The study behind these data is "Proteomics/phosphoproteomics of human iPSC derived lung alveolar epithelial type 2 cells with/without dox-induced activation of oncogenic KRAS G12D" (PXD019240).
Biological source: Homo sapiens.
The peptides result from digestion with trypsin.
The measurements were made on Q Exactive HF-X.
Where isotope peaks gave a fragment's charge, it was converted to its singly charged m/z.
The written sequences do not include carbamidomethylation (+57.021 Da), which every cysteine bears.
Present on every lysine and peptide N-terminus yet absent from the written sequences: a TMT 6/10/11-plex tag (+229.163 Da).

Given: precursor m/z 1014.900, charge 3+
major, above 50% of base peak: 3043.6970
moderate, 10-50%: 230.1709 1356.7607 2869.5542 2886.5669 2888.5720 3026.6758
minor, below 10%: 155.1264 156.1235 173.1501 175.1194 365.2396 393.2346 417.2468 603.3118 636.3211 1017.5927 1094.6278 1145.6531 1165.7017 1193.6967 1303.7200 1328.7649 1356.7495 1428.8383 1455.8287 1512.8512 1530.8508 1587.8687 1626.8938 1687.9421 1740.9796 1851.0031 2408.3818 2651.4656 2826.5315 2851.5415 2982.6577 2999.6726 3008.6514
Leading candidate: YGGETKVYVGNLGTGAGKGELER (0.99)
Modified residues: only the fixed ones; Elemental formula: C126[13C]12H223N32[15N]3O41; Bonds covered: 14 of 22; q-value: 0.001; Organism: Homo sapiens; Stretches of unproven order: G2-E4, T5-K6, G13-T14, G15-A16, G17-K18, G19-E20, L21-E22
Assignments: 175.1194 [y1], 230.1709 [whole tag], 365.2396 [a1], 393.2346 [b1], 417.2468 [y3], 603.3118 [y5], 636.3211 [b4], 1017.5927 [y7], 1094.6278 [b6], 1145.6531 [y9], 1165.7017 [a7], 1193.6967 [b7], 1303.7200 [y11], 1328.7649 [a8], 1356.7607 [b8], 1455.8287 [b9], 1512.8512 [b10], 1530.8508 [y13], 1587.8687 [y14], 1626.8938 [b11], 2851.5415 [b22-NH3]